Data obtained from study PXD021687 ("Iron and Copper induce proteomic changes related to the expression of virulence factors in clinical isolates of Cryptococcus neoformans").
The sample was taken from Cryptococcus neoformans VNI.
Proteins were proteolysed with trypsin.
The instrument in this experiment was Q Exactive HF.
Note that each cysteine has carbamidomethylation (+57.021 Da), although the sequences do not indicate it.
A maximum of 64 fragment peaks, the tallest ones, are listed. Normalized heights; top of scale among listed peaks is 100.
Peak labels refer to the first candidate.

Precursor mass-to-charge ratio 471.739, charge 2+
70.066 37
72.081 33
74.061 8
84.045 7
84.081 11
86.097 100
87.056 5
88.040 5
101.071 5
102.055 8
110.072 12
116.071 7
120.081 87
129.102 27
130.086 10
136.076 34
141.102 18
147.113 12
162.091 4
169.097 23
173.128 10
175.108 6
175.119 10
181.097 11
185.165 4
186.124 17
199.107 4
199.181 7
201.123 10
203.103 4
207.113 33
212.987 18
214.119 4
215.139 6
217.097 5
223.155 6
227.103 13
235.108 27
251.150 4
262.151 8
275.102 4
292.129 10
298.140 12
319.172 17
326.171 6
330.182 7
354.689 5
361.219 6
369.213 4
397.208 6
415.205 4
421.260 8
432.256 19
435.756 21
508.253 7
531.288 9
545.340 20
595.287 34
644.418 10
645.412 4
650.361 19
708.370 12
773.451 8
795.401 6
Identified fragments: y1 +R at 175.119 | y2 +S at 262.151 | y3 +V at 361.219 | y4 +M[+15.9949] at 508.253 | y5 +S at 595.287 | y6 +I at 708.370 | y6^2+ at 354.689 | y7 +S at 795.401 | b2 +FS at 235.108 | y5-CH4SO at 531.288 | b2-H2O at 217.097 | b3-H2O at 330.182 | a2 at 207.113 | internal SI-CO at 173.128 | internal SI at 201.123 | Imm-V at 72.081 | Imm-L/I at 86.097 | Imm-F at 120.081
Match: FSISM[+15.9949]VSR
Confidence: firm
Modifications: oxidation on M5; Explained intensity: 44%; Bond coverage: 7 of 7; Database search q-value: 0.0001; Protein match: Aminopeptidase 2 (CNAG_04009, J9VLP9); Position in protein: 246-253; Organism: Cryptococcus neoformans; Measured neutral mass: 941.463 Da